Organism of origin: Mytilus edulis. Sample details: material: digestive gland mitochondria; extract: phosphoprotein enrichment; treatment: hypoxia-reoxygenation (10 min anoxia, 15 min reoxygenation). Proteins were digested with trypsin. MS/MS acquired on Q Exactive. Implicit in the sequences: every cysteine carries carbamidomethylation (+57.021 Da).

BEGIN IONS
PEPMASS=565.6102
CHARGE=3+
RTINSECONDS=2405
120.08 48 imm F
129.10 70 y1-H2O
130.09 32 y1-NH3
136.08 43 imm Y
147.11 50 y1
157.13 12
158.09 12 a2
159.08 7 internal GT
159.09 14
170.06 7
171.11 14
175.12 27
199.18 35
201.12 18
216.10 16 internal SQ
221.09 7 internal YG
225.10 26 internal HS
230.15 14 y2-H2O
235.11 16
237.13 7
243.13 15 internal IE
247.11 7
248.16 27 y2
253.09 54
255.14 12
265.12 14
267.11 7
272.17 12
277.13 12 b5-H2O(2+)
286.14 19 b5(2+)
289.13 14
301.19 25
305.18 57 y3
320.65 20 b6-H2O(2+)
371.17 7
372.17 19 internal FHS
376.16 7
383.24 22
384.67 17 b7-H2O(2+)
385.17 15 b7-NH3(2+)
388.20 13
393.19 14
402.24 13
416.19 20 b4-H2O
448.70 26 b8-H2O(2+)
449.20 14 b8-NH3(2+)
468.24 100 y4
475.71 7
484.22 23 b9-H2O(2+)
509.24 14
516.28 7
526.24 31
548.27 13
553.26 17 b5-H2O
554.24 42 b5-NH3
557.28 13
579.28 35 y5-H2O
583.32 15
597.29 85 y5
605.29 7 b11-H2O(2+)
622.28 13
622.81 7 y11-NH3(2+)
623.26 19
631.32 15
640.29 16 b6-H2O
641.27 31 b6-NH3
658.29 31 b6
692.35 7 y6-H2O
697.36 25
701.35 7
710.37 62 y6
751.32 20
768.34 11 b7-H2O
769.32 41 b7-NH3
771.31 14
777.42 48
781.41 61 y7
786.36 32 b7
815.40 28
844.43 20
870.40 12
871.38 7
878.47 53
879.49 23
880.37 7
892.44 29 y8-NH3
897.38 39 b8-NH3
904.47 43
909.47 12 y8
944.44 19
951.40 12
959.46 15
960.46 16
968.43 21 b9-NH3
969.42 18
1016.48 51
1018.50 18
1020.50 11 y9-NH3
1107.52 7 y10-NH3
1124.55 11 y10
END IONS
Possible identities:
1. QGTFHSQQAIEYGTK (0.99)
Mods: none | Molecular formula: C74H111N21O25 | Precursor error: +1.6 ppm | Bond coverage: 10 of 14 | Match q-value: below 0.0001 | Source protein: Succinate--CoA ligase [ADP/GDP-forming] subunit alpha, mitochondrial (MEDL_16659, A0A8S3R089) | Protein positions: 47-61 | Observed mass: 1693.809 Da